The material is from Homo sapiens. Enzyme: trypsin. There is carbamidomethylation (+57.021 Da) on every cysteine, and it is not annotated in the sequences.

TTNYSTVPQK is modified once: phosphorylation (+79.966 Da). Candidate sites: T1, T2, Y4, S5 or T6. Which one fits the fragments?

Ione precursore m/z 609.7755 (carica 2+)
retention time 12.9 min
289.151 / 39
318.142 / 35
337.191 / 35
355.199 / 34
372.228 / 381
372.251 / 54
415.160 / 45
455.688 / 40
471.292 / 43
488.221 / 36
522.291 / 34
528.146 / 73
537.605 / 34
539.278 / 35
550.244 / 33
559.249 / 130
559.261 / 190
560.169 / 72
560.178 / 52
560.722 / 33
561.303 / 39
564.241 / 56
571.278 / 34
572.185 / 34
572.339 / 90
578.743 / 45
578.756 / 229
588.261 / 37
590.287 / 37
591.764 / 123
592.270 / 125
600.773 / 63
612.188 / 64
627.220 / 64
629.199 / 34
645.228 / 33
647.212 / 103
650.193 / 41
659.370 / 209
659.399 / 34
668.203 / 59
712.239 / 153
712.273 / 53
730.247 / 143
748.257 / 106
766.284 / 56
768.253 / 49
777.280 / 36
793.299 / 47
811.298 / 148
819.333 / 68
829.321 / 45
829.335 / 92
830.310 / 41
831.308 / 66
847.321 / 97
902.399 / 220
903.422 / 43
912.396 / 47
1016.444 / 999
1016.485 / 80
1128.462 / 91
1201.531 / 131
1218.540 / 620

The position is Y4, as in TTNY[Phospho]STVPQK. Fits Y4, not S5: b4 at 560.178 and y6 at 659.370. ion(s): y7 at 902.399 and y8 at 1016.444 | fits: Y4 | does not fit: T2. The site that agrees with y5 at 572.339, b5 at 647.212 and y6 at 659.370 is Y4 and not T6.

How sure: 99%
Annotated peaks: 1016.444 -> y8; 1218.540 -> p; 372.228 -> y3; 902.399 -> y7; 659.370 -> y6; 730.247 -> b6-H2O; 559.249 -> y9++; 748.257 -> b6; 647.212 -> b5; 847.321 -> b7; 572.339 -> y5; 600.773 -> p-H2O++; 560.178 -> b4; 471.292 -> y4; 289.151 -> a3; 355.199 -> y3-NH3; 629.199 -> b5-H2O; 550.244 -> y9-H2O++